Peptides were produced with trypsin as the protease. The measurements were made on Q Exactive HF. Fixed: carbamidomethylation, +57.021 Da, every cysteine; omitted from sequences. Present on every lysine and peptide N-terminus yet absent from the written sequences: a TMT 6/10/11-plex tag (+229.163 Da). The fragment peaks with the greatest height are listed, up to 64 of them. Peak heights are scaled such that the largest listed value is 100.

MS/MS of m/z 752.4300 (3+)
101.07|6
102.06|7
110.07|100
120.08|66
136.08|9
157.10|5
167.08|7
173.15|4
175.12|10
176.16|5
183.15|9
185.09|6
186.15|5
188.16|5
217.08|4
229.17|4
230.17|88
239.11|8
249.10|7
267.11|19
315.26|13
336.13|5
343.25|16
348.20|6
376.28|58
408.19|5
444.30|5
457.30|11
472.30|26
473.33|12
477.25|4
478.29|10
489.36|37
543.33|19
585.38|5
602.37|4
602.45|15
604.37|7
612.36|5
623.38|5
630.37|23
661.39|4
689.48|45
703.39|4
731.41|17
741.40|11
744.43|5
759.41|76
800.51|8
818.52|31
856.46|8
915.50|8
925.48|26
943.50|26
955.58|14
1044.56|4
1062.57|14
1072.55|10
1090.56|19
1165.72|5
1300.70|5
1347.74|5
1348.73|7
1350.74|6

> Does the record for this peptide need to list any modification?
No, none to report.

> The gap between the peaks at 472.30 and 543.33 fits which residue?
Subtraction gives 71.03, which matches the residue mass of alanine (A) (71.04).

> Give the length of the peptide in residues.
The peptide is 16 residues long.

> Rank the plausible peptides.
IEASEPSFPLHESILK
Estimated confidence: 99%

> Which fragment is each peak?
| m/z | ion |
|---|---|
| 102.06 | immonium E |
| 110.07 | immonium H |
| 120.08 | immonium F |
| 157.10 | int PS-CO |
| 167.08 | int PS-H2O |
| 185.09 | int PS |
| 217.08 | int SE |
| 230.17 | whole tag |
| 239.11 | int HE-CO |
| 249.10 | int HE-H2O |
| 267.11 | int HE |
| 315.26 | a1 |
| 343.25 | b1 |
| 348.20 | int PLH |
| 376.28 | y1 |
| 444.30 | a2 |
| 472.30 | b2 |
| 477.25 | int PLHE |
| 478.29 | y6++ |
| 489.36 | y2 |
| 543.33 | b3 |
| 602.37 | a4 |
| 602.45 | y3 |
| 612.36 | b4-H2O |
| 630.37 | b4 |
| 689.48 | y4 |
| 731.41 | a5 |
| 741.40 | b5-H2O |
| 759.41 | b5 |
| 800.51 | y5-H2O |
| 818.52 | y5 |
| 856.46 | b6 |
| 915.50 | a7 |
| 925.48 | b7-H2O |
| 943.50 | b7 |
| 955.58 | y6 |
| 1062.57 | a8 |
| 1072.55 | b8-H2O |
| 1090.56 | b8 |
| 1165.72 | y8 |
| 1300.70 | b10 |

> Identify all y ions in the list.
y1, y2, y3, y4, y5, y6 and y8.

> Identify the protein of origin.
Lamina-associated polypeptide 2, isoforms alpha/zeta (Tmpo, Q61033), residues 484 to 499.

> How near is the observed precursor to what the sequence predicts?
The m/z calculates to 752.4278, so the error is +3.0 ppm.